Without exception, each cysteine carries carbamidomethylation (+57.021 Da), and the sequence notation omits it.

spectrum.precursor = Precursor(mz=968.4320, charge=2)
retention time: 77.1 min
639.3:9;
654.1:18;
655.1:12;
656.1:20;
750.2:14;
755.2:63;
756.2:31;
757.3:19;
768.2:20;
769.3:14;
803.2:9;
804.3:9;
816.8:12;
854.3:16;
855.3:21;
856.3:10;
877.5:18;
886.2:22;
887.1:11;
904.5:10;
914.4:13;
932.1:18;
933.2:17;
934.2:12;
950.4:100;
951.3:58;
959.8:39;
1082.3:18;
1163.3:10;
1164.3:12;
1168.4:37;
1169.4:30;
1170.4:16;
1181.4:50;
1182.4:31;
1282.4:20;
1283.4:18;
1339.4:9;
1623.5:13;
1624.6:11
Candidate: ASYCTGQSINVTGGQVM[Oxidation]F (high, 90%)
Mods: oxidation on M17 | Calculated monoisotopic mass: 1934.8502 Da | Precursor mass error: -0.4 ppm | Share of listed intensity explained: 52% | Protein match: Sorbitol-6-phosphate 2-dehydrogenase (srlD, P05707) | Location: 242-259 | Taxon: Escherichia coli | Order taken from the database: A1-Q7, I9-N10, G14-F18
Peak assignments: 654.1 (y6), 750.2 (b7-H2O), 755.2 (y7), 756.2 (y7 isotope), 768.2 (b7), 854.3 (y8), 855.3 (b8), 856.3 (b8 isotope), 959.8 (precursor-H2O++), 1082.3 (b10), 1163.3 (b11-H2O), 1164.3 (b11-NH3), 1168.4 (y11), 1169.4 (y11 isotope), 1181.4 (b11), 1182.4 (b11 isotope), 1282.4 (b12), 1283.4 (b12 isotope), 1339.4 (b13)

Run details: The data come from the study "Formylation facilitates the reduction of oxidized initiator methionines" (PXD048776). The sample material stems from Escherichia coli. Recorded for this sample: method: C18 nanoLC, Orbitrap Fusion Lumos, positive mode, DDA CID. For digestion, trypsin was used. Fragmented by CID. Fragment tolerance: 0.5 m/z.